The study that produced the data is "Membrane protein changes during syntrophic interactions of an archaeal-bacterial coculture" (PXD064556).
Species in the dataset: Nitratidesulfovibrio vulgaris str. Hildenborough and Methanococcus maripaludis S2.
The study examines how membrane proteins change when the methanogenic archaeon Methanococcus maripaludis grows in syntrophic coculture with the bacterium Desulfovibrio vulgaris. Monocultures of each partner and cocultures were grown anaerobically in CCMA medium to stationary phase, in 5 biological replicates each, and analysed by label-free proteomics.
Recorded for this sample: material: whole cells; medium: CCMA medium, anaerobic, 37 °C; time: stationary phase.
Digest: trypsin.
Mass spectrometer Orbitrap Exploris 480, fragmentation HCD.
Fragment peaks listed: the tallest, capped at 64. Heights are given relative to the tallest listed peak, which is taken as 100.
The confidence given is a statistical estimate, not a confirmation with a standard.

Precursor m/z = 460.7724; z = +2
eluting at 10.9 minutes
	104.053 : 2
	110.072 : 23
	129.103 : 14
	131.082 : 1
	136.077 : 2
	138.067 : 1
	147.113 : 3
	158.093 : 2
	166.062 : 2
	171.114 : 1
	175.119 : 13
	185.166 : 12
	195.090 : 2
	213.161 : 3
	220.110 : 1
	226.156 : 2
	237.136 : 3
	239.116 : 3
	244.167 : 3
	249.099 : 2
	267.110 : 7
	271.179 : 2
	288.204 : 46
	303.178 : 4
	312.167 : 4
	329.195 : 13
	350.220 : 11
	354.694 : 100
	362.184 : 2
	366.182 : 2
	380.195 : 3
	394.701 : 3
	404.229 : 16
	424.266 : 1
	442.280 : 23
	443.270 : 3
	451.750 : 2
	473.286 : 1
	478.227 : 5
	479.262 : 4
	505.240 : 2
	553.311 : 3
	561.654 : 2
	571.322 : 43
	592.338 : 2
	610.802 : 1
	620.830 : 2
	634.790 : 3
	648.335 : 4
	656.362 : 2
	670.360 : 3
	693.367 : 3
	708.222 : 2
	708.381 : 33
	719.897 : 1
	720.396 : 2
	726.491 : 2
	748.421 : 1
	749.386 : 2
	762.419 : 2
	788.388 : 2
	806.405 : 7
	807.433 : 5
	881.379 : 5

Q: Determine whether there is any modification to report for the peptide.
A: No, none to report.

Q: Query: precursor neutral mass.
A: Result 919.530 Da; calc: (m/z − 1.00728) × 2.

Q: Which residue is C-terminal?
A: Arginine [R].

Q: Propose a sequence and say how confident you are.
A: IVHEIPGR
Estimated confidence: 99%
Also possible: none

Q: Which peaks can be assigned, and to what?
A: 110.07 = immonium H, 158.09 = y1-NH3, 175.12 = y1, 185.17 = a2, 213.16 = b2, 237.14 = int VH, 239.12 = int HE-CO, 249.10 = int HE-H2O, 267.11 = int HE, 312.17 = y3-NH3, 329.20 = y3, 350.22 = b3, 354.69 = y6^2, 362.18 = int HEI-H2O, 380.20 = int HEI, 404.23 = y7^2, 424.27 = y4-H2O, 442.28 = y4, 479.26 = b4, 553.31 = y5-H2O, 571.32 = y5, 708.38 = y6
Likely also present: IGTGISSER/2 at m/z 460.25, with 171.11 = b2, 478.23 = y4, 648.34 = y6, 749.39 = y7, 806.41 = y8